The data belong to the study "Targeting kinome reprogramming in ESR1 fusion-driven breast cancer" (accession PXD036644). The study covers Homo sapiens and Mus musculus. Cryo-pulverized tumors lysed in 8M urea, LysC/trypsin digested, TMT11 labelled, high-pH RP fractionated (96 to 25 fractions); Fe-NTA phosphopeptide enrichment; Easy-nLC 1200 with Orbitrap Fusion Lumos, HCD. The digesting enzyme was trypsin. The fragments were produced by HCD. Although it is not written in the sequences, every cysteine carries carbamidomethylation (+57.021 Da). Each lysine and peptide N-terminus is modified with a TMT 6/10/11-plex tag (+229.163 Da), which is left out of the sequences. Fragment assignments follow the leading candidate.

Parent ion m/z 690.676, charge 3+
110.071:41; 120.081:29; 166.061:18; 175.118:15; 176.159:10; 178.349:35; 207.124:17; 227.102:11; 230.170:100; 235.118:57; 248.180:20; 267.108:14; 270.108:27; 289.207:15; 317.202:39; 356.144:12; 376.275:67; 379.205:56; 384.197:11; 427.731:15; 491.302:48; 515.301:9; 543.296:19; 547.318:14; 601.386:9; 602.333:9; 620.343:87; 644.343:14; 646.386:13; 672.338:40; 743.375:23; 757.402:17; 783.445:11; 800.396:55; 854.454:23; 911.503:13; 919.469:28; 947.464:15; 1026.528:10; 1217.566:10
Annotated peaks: 110.071 (imm H); 120.081 (imm F); 207.124 (internal PH-CO); 227.102 (internal PE); 230.170 (tag ion); 235.118 (internal PH); 267.108 (internal HE); 270.108 (internal PGD); 289.207 (a1); 317.202 (b1); 356.144 (internal PEE); 376.275 (y1); 379.205 (y4^2); 427.731 (y5^2); 491.302 (y2); 515.301 (a3); 543.296 (b3); 602.333 (y3-H2O); 620.343 (y3); 644.343 (a4); 672.338 (b4); 743.375 (b5); 757.402 (y4); 800.396 (b6); 854.454 (y5); 919.469 (a7); 947.464 (b7)
Call: SPEEAGFPGDPHEDK, confident
Formula: C85[13C]8H138N20[15N]2O31
Calculated monoisotopic mass: 2069.0107 Da
Bonds covered: 11 of 14
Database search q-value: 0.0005
Residues the ladder does not order: P2-E3, P8-D10